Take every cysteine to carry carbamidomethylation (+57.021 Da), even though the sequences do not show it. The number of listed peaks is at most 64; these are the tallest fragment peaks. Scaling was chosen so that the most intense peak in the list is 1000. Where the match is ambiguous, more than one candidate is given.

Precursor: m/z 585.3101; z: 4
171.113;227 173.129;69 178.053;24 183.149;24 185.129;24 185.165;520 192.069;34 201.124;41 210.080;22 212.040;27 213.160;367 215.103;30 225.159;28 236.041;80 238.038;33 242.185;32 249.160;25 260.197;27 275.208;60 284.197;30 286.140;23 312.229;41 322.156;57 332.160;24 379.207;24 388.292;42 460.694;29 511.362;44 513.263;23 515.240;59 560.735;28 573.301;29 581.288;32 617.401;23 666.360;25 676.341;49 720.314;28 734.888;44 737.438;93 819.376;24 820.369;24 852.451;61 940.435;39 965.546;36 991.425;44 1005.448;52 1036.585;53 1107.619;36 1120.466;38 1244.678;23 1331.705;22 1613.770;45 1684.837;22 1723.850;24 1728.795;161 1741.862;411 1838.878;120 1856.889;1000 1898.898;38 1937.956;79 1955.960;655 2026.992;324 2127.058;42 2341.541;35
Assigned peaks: y16 at 1856.889, y17 at 1955.960, a2 at 185.165, y15 at 1741.862, b2 at 213.160, y18 at 2026.992, VA internal at 171.113, y16-H2O at 1838.878, y5 at 737.438, y17-H2O at 1937.956, y6 at 852.451, y2 at 275.208, y8 at 1036.585, y18+++ at 676.341, y12++ at 734.888, y3 at 388.292, b3 at 312.229, y9 at 1107.619, y7 at 965.546, y15+++ at 581.288, LK internal at 242.185, VD internal at 215.103, LVA internal at 284.197, y11++ at 666.360, AL internal at 185.129, y15-H2O at 1723.850, AVD internal at 286.140, y10 at 1244.678, y14 at 1684.837, y11 at 1331.705
Sequence: VLVAVDGSEHSHAALDWYLKK
Match probability: 0.99
Runners-up: -
Chemical formula: C107H164N28O31 | Calculated monoisotopic mass: 2337.2117 Da | Precursor mass error: -0.2 ppm | Share of listed intensity explained: 77% | Cleavages seen: 16 of 20 | Taxon: Nematostella vectensis | Order taken from the database: V1-L2, S8-E9, W17-Y18

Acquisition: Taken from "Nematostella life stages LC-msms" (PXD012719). This one is from Nematostella vectensis. The proteins were cleaved with trypsin. The spectra were recorded on Q Exactive. The software merged each recognised isotope cluster into one peak at charge 1.